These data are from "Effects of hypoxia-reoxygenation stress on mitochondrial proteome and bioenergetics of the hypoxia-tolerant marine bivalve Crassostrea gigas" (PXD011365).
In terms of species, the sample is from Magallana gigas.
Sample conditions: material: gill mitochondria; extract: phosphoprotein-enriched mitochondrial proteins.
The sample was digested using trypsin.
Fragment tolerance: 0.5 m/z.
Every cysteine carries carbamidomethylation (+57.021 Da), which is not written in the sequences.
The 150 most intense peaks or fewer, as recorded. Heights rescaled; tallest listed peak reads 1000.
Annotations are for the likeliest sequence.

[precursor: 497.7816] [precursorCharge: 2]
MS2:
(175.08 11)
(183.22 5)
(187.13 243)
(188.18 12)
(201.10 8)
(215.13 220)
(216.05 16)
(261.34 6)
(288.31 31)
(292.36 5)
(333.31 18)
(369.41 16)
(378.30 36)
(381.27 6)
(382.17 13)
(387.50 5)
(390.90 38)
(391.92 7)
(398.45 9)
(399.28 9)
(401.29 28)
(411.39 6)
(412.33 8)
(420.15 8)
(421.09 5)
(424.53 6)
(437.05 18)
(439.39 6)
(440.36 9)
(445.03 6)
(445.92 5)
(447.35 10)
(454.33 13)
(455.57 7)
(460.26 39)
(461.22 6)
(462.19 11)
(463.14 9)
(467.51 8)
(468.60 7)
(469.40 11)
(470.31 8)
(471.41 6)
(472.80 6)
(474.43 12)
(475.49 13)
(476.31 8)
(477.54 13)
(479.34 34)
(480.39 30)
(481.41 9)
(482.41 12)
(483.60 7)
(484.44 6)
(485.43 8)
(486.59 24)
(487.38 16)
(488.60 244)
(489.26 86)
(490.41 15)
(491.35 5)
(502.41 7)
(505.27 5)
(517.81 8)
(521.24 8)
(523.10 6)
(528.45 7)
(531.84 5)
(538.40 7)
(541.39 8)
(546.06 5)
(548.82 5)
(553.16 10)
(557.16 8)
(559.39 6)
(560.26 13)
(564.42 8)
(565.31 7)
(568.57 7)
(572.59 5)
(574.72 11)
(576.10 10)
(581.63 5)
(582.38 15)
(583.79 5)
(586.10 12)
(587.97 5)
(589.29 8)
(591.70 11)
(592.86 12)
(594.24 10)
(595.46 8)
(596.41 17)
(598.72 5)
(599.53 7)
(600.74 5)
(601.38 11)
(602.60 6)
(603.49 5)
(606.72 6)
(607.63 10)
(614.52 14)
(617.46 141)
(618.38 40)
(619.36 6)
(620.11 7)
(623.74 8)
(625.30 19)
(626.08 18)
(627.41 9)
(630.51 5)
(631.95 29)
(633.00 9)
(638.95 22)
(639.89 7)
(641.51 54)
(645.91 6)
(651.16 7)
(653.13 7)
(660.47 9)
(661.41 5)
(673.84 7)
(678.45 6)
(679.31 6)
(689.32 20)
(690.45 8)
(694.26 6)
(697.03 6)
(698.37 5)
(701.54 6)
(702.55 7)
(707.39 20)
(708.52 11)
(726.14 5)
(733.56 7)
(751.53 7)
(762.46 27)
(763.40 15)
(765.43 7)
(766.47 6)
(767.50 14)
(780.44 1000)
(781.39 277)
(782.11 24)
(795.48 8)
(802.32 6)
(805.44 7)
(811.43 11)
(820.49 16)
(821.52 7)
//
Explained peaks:
ion	m/z
a2	187.13
b2	215.13
y2	288.31
b3	378.30
y6^2	390.90
y3	401.29
parent-H2O^2	488.60
y5	617.46
y5 iso1	618.38
b6-H2O	689.32
b6-H2O iso1	690.45
b6	707.39
b6 iso1	708.52
y6-H2O	762.46
y6-H2O iso1	763.40
y6	780.44
y6 iso1	781.39
Possible peptides:
1) TLYDTIIR (confident, 99%)
Modifications: none
Formula: C45H75N11O14
Calculated mass: 993.5495 Da
Intensity explained: 63%
Bonds covered: 4 of 7
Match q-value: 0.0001
Order not shown by the fragments: T1-L2, D4-T5, I7-R8